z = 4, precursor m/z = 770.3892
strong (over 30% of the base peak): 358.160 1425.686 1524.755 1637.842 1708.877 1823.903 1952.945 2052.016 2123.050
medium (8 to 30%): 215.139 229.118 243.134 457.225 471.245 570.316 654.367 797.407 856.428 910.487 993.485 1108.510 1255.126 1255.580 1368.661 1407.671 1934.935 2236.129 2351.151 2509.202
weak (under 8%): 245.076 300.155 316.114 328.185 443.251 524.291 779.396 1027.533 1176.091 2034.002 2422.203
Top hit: IEDLVSAS[Formyl]LAVEDALVGLFDHSDHTLQR
Confidence: 40%
Could also be: IEDLVS[Formyl]ASLAVEDALVGLFDHSDHTLQR, probability 10%
The site of the modification is ambiguous.
Fragment assignments (top candidate): y5 (654.37) | y7 (856.43) | y8 (993.49) | y9 (1108.51) | y10 (1255.58) | y11 (1368.66) | y12 (1425.69) | y13 (1524.76) | y14 (1637.84) | y15 (1708.88) | y16 (1823.90) | y17 (1952.95) | y18 (2052.02) | y19 (2123.05) | y20 (2236.13) | y21 (2351.15) | y21++ (1176.09) | y22 (2422.20) | y23++ (1255.13) | b2 (243.13) | b3 (358.16) | b4 (471.25) | b5 (570.32) | b10 (1027.53) | y12-H2O (1407.67) | y17-H2O (1934.94) | y18-H2O (2034.00) | a2 (215.14) | a4 (443.25) | int DL (229.12) | int ED (245.08) | int AS[Formyl]L (300.16) | int EDA (316.11) | int DLV (328.19)

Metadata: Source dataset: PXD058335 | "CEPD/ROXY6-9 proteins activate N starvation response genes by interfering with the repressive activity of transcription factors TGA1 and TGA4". The analysed material came from Arabidopsis thaliana. The sample: strain: Col-0; material: root; treatment: biotin 150 µM, 1 h; extract: streptavidin pull-down of biotinylated proteins. Peptides were produced with trypsin as the protease. The mass spectrometer was Q Exactive HF. Processing: isotope clusters collapsed and converted to charge 1; other peaks left as measured.